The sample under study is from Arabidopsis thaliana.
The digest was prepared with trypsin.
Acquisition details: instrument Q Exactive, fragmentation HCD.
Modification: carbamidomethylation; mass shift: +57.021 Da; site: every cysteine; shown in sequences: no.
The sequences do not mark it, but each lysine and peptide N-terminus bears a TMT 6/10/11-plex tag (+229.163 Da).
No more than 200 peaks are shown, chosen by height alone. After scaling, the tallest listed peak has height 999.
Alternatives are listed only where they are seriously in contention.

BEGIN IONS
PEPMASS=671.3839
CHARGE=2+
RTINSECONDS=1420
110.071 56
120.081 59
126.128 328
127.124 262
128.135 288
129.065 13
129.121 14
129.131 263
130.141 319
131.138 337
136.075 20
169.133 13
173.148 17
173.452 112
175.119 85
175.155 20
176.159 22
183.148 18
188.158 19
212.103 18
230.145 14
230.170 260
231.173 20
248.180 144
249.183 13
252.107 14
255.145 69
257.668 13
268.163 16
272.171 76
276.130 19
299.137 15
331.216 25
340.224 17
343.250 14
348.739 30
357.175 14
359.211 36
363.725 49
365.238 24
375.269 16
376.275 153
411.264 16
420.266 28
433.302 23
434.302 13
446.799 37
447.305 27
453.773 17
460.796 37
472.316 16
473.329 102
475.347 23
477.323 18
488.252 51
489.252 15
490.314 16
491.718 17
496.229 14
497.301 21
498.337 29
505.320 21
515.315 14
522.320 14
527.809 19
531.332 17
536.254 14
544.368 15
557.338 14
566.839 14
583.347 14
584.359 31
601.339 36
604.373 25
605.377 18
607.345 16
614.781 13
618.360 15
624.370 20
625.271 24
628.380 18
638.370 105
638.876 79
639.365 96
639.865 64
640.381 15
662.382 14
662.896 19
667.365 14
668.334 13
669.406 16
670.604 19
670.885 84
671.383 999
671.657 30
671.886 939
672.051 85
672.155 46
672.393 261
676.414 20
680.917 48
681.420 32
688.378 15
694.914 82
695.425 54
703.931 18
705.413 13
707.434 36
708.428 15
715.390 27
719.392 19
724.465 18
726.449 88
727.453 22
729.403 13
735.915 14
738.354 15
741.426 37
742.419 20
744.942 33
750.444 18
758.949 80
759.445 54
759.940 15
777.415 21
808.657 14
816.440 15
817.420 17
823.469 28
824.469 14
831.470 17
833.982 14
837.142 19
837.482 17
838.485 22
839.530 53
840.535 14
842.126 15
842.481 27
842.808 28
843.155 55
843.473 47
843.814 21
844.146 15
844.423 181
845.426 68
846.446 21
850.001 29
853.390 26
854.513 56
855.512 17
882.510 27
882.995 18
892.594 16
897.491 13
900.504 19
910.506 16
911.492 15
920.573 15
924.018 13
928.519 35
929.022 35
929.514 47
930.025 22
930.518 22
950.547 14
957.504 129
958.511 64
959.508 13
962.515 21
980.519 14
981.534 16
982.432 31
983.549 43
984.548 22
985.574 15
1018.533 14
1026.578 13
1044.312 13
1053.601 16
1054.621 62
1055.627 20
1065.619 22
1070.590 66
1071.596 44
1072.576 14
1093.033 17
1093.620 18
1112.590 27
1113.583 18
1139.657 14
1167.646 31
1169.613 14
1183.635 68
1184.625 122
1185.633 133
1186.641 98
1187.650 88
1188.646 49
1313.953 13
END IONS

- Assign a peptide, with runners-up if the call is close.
  1. EELGGEIIPR: 99%

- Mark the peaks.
  - y(1) +R, 175.119
- y(2) +P, 272.171
- y(4) +II, 498.337
- y(7) +GGE, 741.426
- y(8) +L, 854.513
- y(9) +E, 983.549
- b(1) +E, 359.211
- b(2) +E, 488.252
- b(3) +L, 601.339
- b(5) +GG, 715.390
- b(6) +E, 844.423
- b(7) +I, 957.504
- b(8) +I, 1070.590
- b(9) +P, 1167.646
- y(2)-NH3, 255.145
- y(6)-NH3, 667.365
- y(8)-NH3, 837.482
- a(1), 331.216
- a(7), 929.514
- p-H2O++, 662.382
- p++, 671.383
- int(ELGG), 357.175
- tag ion, 230.170
- reporter, 126.128
- reporter, 127.124
- reporter, 128.135
- reporter, 129.131
- reporter, 130.141
- reporter, 131.138
- tag ion 13C, 231.173
- b(2) 13C, 489.252
- p++ 13C, 671.886
- p++ 13C2, 672.393
- b(6) 13C, 845.426
- y(8) 13C, 855.512
- a(7) 13C, 930.518
- b(7) 13C, 958.511
- b(7) 13C2, 959.508
- y(9) 13C, 984.548
- b(8) 13C, 1071.596

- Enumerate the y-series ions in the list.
  y1, y2, y4, y7, y8 and y9.

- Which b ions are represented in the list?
  b1, b2, b3, b5, b6, b7, b8 and b9.

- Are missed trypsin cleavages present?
  None.

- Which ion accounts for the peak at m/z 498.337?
  The ion at m/z 498.337 is y(4), corresponding to the last 4 residues (IIPR), charge 1+.